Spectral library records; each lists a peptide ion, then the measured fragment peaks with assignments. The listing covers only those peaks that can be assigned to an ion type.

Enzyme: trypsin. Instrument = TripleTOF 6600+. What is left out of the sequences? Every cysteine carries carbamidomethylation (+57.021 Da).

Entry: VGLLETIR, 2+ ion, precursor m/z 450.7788
129.100: 7% "a2",
157.096: 11% "b2",
175.119: 6% "y1",
270.180: 34% "b3",
372.738: 13% "y6++",
389.248: 17% "y3",
518.295: 70% "y4",
631.378: 100% "y5",
744.458: 24% "y6",
801.479: 93% "y7"
Probability: 99%